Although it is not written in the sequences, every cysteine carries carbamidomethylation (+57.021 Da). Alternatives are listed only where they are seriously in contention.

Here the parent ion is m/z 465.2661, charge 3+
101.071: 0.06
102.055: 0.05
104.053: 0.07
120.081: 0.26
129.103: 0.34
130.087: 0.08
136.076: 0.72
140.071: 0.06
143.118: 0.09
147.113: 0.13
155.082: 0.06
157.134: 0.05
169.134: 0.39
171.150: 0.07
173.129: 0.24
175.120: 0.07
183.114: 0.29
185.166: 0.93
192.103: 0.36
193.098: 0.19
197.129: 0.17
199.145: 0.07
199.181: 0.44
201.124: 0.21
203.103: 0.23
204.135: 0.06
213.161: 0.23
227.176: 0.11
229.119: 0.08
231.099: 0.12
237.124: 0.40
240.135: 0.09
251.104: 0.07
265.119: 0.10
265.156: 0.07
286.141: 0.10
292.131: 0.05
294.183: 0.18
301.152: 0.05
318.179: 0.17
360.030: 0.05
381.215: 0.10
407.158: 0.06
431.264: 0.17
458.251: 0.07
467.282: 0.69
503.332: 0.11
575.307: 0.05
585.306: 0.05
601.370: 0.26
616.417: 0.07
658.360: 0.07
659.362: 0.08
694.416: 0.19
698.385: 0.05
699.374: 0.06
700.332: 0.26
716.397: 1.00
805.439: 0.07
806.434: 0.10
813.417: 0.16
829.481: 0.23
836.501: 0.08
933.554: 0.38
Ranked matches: {"YTPVPGYLSLRK": "high"}
Mods: none
Elemental formula: C66H104N16O17
Theoretical neutral mass: 1392.7765 Da
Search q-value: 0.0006
Residues whose order the peaks leave open: Y1-T2, P3-V4, G6-Y7, S9-R11
Peak annotations:
101.071: 0.06 "unassigned"
102.055: 0.05 "unassigned"
104.053: 0.07 "unassigned"
120.081: 0.26 "unassigned"
129.103: 0.34 "y1-H2O"
130.087: 0.08 "y1-NH3"
136.076: 0.72 "Y immonium"
140.071: 0.06 "unassigned"
143.118: 0.09 "unassigned"
147.113: 0.13 "y1"
155.082: 0.06 "unassigned"
157.134: 0.05 "unassigned"
169.134: 0.39 "unassigned"
171.150: 0.07 "unassigned"
173.129: 0.24 "unassigned"
175.120: 0.07 "unassigned"
183.114: 0.29 "unassigned"
185.166: 0.93 "unassigned"
192.103: 0.36 "unassigned"
193.098: 0.19 "unassigned"
197.129: 0.17 "unassigned"
199.145: 0.07 "unassigned"
199.181: 0.44 "unassigned"
201.124: 0.21 "unassigned"
203.103: 0.23 "unassigned"
204.135: 0.06 "unassigned"
213.161: 0.23 "unassigned"
227.176: 0.11 "unassigned"
229.119: 0.08 "unassigned"
231.099: 0.12 "unassigned"
237.124: 0.40 "a2"
240.135: 0.09 "unassigned"
251.104: 0.07 "unassigned"
265.119: 0.10 "b2"
265.156: 0.07 "unassigned"
286.141: 0.10 "unassigned"
292.131: 0.05 "unassigned"
294.183: 0.18 "internal-PVP"
301.152: 0.05 "unassigned"
318.179: 0.17 "unassigned"
360.030: 0.05 "unassigned"
381.215: 0.10 "unassigned"
407.158: 0.06 "unassigned"
431.264: 0.17 "unassigned"
458.251: 0.07 "unassigned"
467.282: 0.69 "y8²⁺"
503.332: 0.11 "y4"
575.307: 0.05 "unassigned"
585.306: 0.05 "unassigned"
601.370: 0.26 "unassigned"
616.417: 0.07 "y5"
658.360: 0.07 "unassigned"
659.362: 0.08 "unassigned"
694.416: 0.19 "unassigned"
698.385: 0.05 "unassigned"
699.374: 0.06 "unassigned"
700.332: 0.26 "unassigned"
716.397: 1.00 "unassigned"
805.439: 0.07 "unassigned"
806.434: 0.10 "unassigned"
813.417: 0.16 "unassigned"
829.481: 0.23 "unassigned"
836.501: 0.08 "y7"
933.554: 0.38 "y8"

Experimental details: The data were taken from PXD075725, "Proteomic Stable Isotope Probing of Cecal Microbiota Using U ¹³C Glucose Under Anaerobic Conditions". Sample details: organism: mouse cecal microbiota; treatment: 100% U-13C glucose labelling; medium: deoxygenated M9 medium with 0.3 g/L sodium thioglycolate; setting: anaerobic incubation. Proteins were cut into peptides with trypsin. MS/MS on Orbitrap Fusion Lumos, fragmentation by HCD.